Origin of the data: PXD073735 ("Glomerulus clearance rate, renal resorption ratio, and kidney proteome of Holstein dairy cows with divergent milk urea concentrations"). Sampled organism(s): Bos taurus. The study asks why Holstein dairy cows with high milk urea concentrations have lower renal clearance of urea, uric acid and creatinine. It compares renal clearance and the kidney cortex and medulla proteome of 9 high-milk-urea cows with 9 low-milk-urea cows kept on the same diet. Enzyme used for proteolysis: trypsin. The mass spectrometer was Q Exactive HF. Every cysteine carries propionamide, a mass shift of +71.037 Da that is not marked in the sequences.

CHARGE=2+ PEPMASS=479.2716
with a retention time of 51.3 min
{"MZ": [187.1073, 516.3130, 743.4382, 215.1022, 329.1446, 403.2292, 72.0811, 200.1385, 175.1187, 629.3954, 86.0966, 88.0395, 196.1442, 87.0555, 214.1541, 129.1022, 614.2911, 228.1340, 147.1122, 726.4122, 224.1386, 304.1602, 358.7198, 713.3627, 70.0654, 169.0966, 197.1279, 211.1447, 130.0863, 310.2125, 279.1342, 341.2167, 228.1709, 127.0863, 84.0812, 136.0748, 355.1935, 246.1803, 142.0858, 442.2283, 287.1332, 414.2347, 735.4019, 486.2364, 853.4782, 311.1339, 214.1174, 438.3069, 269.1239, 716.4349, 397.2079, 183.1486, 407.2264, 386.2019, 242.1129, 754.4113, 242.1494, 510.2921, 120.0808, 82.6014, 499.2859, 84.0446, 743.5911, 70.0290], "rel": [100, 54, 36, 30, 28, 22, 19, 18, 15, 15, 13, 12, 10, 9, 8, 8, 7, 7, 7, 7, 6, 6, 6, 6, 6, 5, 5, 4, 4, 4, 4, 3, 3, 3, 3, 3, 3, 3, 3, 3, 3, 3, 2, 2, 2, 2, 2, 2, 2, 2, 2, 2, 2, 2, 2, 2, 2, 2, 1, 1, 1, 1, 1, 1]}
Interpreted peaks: 175.1187 is y1 +R; 304.1602 is y2 +E; 403.2292 is y3 +V; 516.3130 is y4 +L; 629.3954 is y5 +I; 743.4382 is y6 +N; 215.1022 is b2 +DV; 329.1446 is b3 +N; 442.2283 is b4 +I; 287.1332 is y2-NH3; 386.2019 is y3-NH3; 499.2859 is y4-NH3; 726.4122 is y6-NH3; 311.1339 is b3-H2O; 88.0395 is a1; 187.1073 is a2; 414.2347 is a4; 200.1385 is NI-CO internal; 214.1174 is VN internal; 228.1340 is NI internal; 341.2167 is NIL internal; 72.0811 is imm. V; 84.0446 is imm. E-H2O; 86.0966 is imm. L/I; 87.0555 is imm. N
Best match: DVNILVER, confident, 99%
Modified residues: none; Elemental formula: C41H72N12O14; Theoretical neutral mass: 956.5291 Da; Mass error: -0.5 ppm; Protein: Leucine-rich PPR motif-containing protein, mitochondrial (LRPPRC, A0AAA9SR44); Neutral mass: 956.529 Da